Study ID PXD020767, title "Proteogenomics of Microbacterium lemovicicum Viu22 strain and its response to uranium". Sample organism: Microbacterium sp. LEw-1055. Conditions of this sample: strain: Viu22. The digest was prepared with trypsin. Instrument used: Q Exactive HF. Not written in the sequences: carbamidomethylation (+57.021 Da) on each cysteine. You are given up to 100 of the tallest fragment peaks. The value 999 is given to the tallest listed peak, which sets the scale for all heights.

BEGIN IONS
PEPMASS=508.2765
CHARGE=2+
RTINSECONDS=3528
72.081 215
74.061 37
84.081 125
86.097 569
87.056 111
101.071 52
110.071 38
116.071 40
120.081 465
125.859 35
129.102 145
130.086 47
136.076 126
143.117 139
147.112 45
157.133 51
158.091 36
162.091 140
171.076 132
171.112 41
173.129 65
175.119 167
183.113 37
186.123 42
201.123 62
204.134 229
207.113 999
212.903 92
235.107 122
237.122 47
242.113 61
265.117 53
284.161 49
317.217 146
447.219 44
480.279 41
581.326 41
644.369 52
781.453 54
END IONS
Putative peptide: SFTVTYIGK - confident
PTMs: none
Formula: C48H74N10O14
Calculated mass: 1014.5386 Da
Precursor error: -0.1 ppm
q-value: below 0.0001
Measured neutral mass: 1014.538 Da
Residues whose order the peaks leave open: S1-F2, T3-V4
Annotated peaks: 207.113 is a2 | 86.097 is imm. L/I | 120.081 is imm. F | 204.134 is y2 | 72.081 is imm. V | 317.217 is y3 | 129.102 is y1-H2O | 143.117 is int IG-CO | 136.076 is imm. Y | 84.081 is imm. K-NH3 | 235.107 is b2 | 173.129 is int TV-CO | 201.123 is int TV | 781.453 is y7 | 265.117 is int TY | 237.122 is int TY-CO | 130.086 is y1-NH3 | 147.112 is y1 | 186.123 is y2-H2O | 171.112 is int IG | 480.279 is y4 | 581.326 is y5 | 183.113 is int TV-H2O | 74.061 is imm. T